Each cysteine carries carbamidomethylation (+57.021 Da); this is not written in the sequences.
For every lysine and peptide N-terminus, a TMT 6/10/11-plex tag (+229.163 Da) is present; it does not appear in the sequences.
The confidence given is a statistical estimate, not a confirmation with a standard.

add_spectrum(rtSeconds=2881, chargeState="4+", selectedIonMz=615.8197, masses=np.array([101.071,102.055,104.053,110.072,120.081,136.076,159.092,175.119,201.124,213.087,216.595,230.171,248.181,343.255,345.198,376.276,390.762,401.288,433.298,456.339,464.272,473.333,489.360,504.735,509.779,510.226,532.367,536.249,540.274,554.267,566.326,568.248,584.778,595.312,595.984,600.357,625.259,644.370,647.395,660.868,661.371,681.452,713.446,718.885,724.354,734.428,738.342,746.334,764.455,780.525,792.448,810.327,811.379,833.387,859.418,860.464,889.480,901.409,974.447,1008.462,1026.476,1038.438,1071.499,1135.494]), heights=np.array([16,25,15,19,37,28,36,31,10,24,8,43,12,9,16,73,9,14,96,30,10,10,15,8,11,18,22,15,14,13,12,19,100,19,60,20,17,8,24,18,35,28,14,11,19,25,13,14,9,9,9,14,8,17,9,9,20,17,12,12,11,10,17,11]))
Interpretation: SFMESGGTVLSTNWSDVGK
Confidence: 99%
Elemental formula: C102[13C]8H172N24[15N]2O35S | Mass error: +3.6 ppm | Matched intensity: 36% | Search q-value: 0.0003 | Protein: Protein SGT1 homolog (Sugt1, B0BN85) | Protein's organism: Rattus norvegicus | Measured neutral mass: 2459.250 Da
Fragment matches: y2 = 433.298, y1 = 376.276, tag ion = 230.171, imm F = 120.081, imm W = 159.092, imm E = 102.055, y5 = 734.428, y4 = 647.395, y3 = 532.367, b3 = 595.312, b4 = 724.354, imm M = 104.053, b8-H2O = 1008.462, b8 = 1026.476, b2 = 464.272, b5 = 811.379

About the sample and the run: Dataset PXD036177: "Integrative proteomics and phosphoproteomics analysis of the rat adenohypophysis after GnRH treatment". This one is from Rattus norvegicus. Recorded for this sample: material: adenohypophysis; multiplexed conditions: negative control and GnRH (gonadorelin) treated. Digestion protease: trypsin. Measured on Q Exactive HF (HCD).